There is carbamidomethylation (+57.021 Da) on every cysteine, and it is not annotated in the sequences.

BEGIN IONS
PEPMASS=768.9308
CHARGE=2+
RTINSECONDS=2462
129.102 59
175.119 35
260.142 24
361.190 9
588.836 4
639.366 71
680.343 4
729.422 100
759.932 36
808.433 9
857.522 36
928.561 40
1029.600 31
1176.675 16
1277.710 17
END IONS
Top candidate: MKTFTAKPETVKR, probability 0.99
PTMs: none
Monoisotopic mass: 1535.8494 Da
Precursor mass error: -1.5 ppm
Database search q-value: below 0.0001
Protein match: Large ribosomal subunit protein uL13 (rplM, Q88N97)
Position in protein: 1-13
Protein's organism: Pseudomonas putida
Precursor neutral mass: 1535.847 Da
Assigned peaks: 175.12 y1, 260.14 b2, 361.19 b3, 588.84 y10++, 639.37 y11++, 680.34 b6, 729.42 y6, 759.93 precursor-H2O++, 808.43 b7, 857.52 y7, 928.56 y8, 1029.60 y9, 1176.68 y10, 1277.71 y11

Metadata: Origin (species): Pseudomonas putida KT2440. Recorded for this sample: strain: PaW85 (KT2440 isogenic); material: whole cells; genotype: rluA deletion; medium: M9 glucose + casamino acids; time: mid-log phase. Digestion: trypsin. The measurements were made on LTQ Orbitrap XL.